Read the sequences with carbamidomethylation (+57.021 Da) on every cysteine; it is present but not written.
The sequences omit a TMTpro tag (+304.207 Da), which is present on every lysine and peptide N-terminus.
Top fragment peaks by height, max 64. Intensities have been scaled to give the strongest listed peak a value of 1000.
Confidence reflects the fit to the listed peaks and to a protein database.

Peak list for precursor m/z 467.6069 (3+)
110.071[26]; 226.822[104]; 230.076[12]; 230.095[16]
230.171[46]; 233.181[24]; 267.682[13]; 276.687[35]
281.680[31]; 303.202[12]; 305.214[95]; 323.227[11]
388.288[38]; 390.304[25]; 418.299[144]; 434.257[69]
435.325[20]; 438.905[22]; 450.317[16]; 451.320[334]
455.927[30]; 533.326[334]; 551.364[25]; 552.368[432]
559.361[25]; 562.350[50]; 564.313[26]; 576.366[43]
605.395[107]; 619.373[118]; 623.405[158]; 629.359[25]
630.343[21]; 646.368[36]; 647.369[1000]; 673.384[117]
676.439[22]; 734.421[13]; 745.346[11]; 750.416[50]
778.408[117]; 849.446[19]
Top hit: LDNMATK
Confidence: secure, 99%
Alternative assignments: -
Formula: C48[13C]14H107N11[15N]4O18S
Intensity explained: 79%
Cleavages seen: 6 of 6
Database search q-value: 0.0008
Precursor neutral mass: 1399.799 Da
Stretches of unproven order: none
Peak assignments: 451.32 y1, 552.37 y2, 276.69 y2²⁺, 623.41 y3, 418.30 b1, 533.33 b2, 647.37 b3, 778.41 b4, 849.45 b5, 267.68 y2-H2O²⁺, 605.40 y3-H2O, 303.20 y3-H2O²⁺, 629.36 b3-H2O, 630.34 b3-NH3, 390.30 a1, 619.37 a3, 750.42 a4, 230.08 int(DN), 305.21 cleaved tag

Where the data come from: Protein cleavage by trypsin. The instrument in this experiment was Orbitrap Fusion Lumos.